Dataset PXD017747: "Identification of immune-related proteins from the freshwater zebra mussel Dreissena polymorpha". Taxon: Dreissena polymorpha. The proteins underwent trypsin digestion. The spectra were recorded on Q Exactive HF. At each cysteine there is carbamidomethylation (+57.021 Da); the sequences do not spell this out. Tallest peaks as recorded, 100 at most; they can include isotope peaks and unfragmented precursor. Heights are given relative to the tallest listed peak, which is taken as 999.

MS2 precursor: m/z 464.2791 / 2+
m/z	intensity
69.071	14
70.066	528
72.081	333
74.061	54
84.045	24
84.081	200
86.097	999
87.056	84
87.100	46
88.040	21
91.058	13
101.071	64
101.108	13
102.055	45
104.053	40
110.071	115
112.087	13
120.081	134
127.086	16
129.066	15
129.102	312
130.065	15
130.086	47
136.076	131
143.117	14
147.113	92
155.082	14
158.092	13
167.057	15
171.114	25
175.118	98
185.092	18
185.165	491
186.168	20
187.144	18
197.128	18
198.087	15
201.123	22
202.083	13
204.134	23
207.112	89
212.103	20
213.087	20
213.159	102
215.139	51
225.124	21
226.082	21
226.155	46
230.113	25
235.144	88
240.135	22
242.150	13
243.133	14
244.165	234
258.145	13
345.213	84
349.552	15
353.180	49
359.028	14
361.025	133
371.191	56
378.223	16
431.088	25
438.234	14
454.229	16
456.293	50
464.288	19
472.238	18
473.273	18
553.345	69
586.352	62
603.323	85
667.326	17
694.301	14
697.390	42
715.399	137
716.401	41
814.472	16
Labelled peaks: immonium P 70.07, immonium V 72.08, immonium T 74.06, immonium E-H2O 84.05, immonium K-NH3 84.08, immonium L/I 86.10, immonium L/I 13C 87.10, immonium Q 101.07, immonium K 101.11, immonium E 102.06, y1-H2O 129.10, y1-NH3 130.09, y1 147.11, a2 185.17, a2 13C 186.17, internal-QT-H2O 212.10, b2 213.16, internal-EI-CO 215.14, internal-EI-H2O 225.12, y2-H2O 226.16, internal-QT 230.11, internal-IQ 242.15, internal-EI 243.13, y2 244.17, y3 345.21, internal-EIQ-H2O 353.18, internal-EIQ 371.19, internal-EIQT 472.24, y4 473.27, y5 586.35, y6-H2O 697.39, y6 715.40, y6 13C 716.40, y7 814.47
Rank 1: LVEIQTPK
Confidence: 0.99
Molecular formula: C42H74N10O13
Monoisotopic mass: 926.5437 Da
Mass error: -0.0 ppm
Backbone bonds with an ion: 7 of 7
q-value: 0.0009
Source protein: Calpain catalytic domain-containing protein (DPMN_099114, A0A9D4LEW5)
Precursor neutral mass: 926.544 Da